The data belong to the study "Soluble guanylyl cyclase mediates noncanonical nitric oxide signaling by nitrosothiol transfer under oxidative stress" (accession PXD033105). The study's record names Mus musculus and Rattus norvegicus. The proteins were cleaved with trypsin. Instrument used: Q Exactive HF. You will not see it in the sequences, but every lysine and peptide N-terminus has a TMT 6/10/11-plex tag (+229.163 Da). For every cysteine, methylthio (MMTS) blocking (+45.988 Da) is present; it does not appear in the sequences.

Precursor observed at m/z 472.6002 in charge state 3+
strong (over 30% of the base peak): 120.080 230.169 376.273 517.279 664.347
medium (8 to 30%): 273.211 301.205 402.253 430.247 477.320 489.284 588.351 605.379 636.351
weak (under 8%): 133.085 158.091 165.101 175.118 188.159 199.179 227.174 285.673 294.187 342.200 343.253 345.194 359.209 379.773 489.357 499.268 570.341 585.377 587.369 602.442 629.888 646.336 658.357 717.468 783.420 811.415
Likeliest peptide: AESFFQTK 99%
Error: -5.2 ppm | Explained intensity: 85% | Bond coverage: 7 of 7 | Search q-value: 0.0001 | Neutral mass: 1414.779 Da | Stretches of unproven order: none
Annotation:
* 376.27 = y1
* 477.32 = y2
* 605.38 = y3
* 301.21 = b1
* 430.25 = b2
* 517.28 = b3
* 664.35 = b4
* 811.42 = b5
* 587.37 = y3-H2O
* 588.35 = y3-NH3
* 294.19 = y3-H2O^2+
* 499.27 = b3-H2O
* 646.34 = b4-H2O
* 273.21 = a1
* 402.25 = a2
* 489.28 = a3
* 636.35 = a4
* 783.42 = a5
* 120.08 = F immonium
* 230.17 = whole tag